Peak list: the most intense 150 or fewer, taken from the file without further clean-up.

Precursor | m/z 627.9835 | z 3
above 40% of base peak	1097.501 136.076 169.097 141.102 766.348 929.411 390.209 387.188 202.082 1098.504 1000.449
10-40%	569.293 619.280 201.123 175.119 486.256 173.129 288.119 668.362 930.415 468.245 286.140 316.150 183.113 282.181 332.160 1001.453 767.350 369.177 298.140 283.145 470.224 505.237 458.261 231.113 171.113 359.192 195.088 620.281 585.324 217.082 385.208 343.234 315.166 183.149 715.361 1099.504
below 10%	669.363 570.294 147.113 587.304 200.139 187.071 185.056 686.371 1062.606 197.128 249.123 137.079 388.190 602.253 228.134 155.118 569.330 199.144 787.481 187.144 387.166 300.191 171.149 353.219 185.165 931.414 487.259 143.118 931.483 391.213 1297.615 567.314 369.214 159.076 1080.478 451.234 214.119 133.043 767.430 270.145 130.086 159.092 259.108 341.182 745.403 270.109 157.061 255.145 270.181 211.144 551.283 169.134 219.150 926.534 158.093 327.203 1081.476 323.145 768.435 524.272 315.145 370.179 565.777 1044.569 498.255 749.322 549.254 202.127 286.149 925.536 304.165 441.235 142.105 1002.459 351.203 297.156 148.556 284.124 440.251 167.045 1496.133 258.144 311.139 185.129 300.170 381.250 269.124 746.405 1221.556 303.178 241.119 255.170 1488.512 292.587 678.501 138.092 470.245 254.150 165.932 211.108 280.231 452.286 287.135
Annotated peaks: y1+ (175.119) | y2+ (303.178) | y3+ (390.209) | y4+ (505.237) | y5+ (619.280) | y6+ (766.348) | y7+ (929.411) | y8+ (1000.449) | y9+ (1097.501) | y9++ (549.254) | y11+ (1297.615) | b2+ (201.123) | b3+ (316.150) | b4+ (387.188) | b5+ (486.256) | b6+ (585.324) | b7+ (686.371) | y1-NH3+ (158.093) | y2-NH3+ (286.149) | y5-NH3+ (602.253) | y6-NH3+ (749.322) | y9-NH3+ (1080.478) | b2-H2O+ (183.113) | b3-H2O+ (298.140) | b4-H2O+ (369.177) | b5-H2O+ (468.245) | b6-H2O+ (567.314) | b7-H2O+ (668.362) | b8-H2O+ (767.430) | a2+ (173.129) | a4+ (359.192) | a5+ (458.261) | internal-PA-CO (141.102) | internal-AV-CO (143.118) | internal-DA-CO (159.076) | internal-PA (169.097) | internal-VP-CO (169.134) | internal-AV (171.113) | internal-VV-CO (171.149) | internal-DA (187.071) | internal-VP (197.128) | internal-VV (199.144) | internal-TD (217.082) | internal-TDA-H2O (270.109) | internal-AVV (270.181) | internal-VVT-H2O (282.181) | internal-YF-CO (283.145) | internal-DAV (286.140) | internal-TDA (288.119) | internal-VVT (300.191) | internal-YF (311.139) | internal-PAY (332.160) | internal-TVPA (369.214) | internal-DAVV (385.208) | imm(Y) (136.076) | imm(Y) 13C (137.079) | internal-PA-CO 13C (142.105) | b2+ 13C (202.127) | b4-H2O+ 13C (370.179) | b4+ 13C (388.190) | y3+ 13C (391.213) | b5+ 13C (487.259) | y5+ 13C (620.281) | b7-H2O+ 13C (669.363) | y6+ 13C (767.350) | b8-H2O+ 13C (768.435) | y7+ 13C (930.415) | y7+ 13C2 (931.414) | y8+ 13C (1001.453) | y8+ 13C2 (1002.459) | y9-NH3+ 13C (1081.476) | y9+ 13C (1098.504) | y9+ 13C2 (1099.504)
Likeliest peptide: VTDAVVTVPAYFNDSQR (very strong, 99%)
PTMs: none
Calculated mass: 1880.9268 Da
Error: +1.0 ppm
Matched intensity: 77%
Cleavages seen: 15 of 16
Protein match: Heat shock 70 kDa protein (AK812_SmicGene17267, A0A1Q9DY53)
Protein positions: 184-200

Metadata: The peptides result from digestion with trypsin. The spectra were recorded on Q Exactive.